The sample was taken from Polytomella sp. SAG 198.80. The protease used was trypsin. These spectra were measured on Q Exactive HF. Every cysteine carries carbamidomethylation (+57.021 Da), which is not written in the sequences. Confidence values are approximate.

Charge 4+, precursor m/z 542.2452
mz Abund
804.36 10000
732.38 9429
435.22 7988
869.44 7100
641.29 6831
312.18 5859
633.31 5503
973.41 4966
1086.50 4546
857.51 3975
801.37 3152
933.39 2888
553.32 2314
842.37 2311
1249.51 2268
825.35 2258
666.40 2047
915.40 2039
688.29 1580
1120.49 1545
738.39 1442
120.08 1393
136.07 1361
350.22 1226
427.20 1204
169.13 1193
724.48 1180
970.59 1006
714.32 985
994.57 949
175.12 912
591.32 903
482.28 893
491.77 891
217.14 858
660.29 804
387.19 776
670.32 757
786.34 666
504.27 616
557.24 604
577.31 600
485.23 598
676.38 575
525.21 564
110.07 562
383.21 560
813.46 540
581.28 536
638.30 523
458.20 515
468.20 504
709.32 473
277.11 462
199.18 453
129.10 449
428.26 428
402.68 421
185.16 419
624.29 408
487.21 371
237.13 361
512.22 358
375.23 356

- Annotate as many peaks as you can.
  175.12 y1 +R, 312.18 y2 +H, 427.20 y3 +D, 641.29 y5 +VD, 804.36 y6 +Y, 402.68 y6(2+), 933.39 y7 +E, 581.28 b5, 638.30 b6 +G, 801.37 b7 +Y, 1086.50 b10 +IGD, 786.34 y6-18, 915.40 y7-18, 458.20 y7-18(2+), 217.14 a2, 468.20 int. MQAH, 110.07 Imm-H, 120.08 Imm-F, 136.07 Imm-Y

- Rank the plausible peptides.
  LMQAHGYIGDFEYVDDHR
Assignment confidence: confident